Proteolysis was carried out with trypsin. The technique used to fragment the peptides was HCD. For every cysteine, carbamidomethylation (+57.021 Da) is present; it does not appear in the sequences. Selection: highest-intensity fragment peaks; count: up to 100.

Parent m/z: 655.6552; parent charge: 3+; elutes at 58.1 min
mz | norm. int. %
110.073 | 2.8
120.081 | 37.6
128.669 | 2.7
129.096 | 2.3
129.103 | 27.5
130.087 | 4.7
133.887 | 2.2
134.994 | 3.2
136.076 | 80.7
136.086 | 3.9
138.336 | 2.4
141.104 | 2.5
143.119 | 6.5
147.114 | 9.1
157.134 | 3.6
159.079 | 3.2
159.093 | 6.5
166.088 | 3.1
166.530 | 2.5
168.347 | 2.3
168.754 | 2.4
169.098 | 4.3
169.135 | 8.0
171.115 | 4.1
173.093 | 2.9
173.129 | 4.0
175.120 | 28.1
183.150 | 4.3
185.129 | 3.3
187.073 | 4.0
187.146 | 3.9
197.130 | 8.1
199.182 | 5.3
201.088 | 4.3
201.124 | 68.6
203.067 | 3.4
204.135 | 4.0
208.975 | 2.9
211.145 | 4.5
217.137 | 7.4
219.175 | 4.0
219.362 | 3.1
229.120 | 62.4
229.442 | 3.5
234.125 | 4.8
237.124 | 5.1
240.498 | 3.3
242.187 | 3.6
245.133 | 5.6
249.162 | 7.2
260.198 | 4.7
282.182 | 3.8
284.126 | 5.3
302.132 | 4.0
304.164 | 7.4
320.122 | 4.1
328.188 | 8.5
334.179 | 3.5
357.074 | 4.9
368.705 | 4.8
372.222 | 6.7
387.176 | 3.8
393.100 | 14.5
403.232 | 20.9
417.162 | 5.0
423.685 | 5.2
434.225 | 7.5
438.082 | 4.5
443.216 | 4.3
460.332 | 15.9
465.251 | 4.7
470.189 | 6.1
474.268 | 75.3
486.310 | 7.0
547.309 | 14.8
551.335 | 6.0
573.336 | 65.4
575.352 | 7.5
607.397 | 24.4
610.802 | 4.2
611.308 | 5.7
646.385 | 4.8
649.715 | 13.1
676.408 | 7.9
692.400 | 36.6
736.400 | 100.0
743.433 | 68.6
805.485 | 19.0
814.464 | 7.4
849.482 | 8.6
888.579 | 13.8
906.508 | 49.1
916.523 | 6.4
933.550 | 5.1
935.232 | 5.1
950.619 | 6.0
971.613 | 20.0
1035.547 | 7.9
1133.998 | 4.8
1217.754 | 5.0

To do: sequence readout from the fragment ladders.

In neutral form, the 3+ precursor at m/z 655.6552 has a mass of 1963.944 Da.

The y-ion series, read from the C-terminus, with a start of 19.018 (water plus a proton):
y1 175.120: +156.102 = R
y2 304.164: +129.044 = E
y3 403.232: +99.068 = V
y4 474.268: +71.036 = A
y5 573.336: +99.068 = V
y6 736.400: +163.064 = Y
y7 849.482: +113.082 = L/I
y8 906.508: +57.026 = G
y9 1035.547: +129.039 = E
What remains between the final y ion and the whole peptide (MH+)? 929.40 = a stretch that the mass alone does not identify

b ladder, starting at 1.007 for a proton, read from the N-terminus:
b2 229.120: +228.113 = maybe D + L/I, or E + V, or M + P; order not shown
b3 328.188: +99.068 = V
b4 443.216: +115.028 = D

The complement of y 1035.547 lies 487.20 from b 443.216: a stretch that the mass alone does not identify

Sequence with mass gaps: [228.113]VD[487.20]EGLYVAVER. Leu and Ile weigh the same, so both are written L.

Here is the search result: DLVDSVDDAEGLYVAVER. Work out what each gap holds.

The gap of 228.113 is DL, calculated 228.111.
The gap of 487.20 is SVDDA, calculated 487.191.
Calculated mass 1963.937 Da; observed 1963.944 Da.

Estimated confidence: almost certain, 99%
Peak annotations: {"175.12": "y1", "304.16": "y2", "403.23": "y3", "474.27": "y4", "573.34": "y5", "736.40": "y6", "368.71": "y6++", "849.48": "y7", "906.51": "y8", "1035.55": "y9", "611.31": "y11++", "229.12": "b2", "328.19": "b3", "443.22": "b4", "201.12": "a2", "143.12": "internal GL-CO", "159.08": "internal DA-CO", "171.12": "internal GL", "173.09": "internal AE-CO", "187.07": "internal DA", "201.09": "internal AE", "203.07": "internal DS", "334.18": "internal GLY", "417.16": "internal DSVD", "136.08": "imm(Y)"}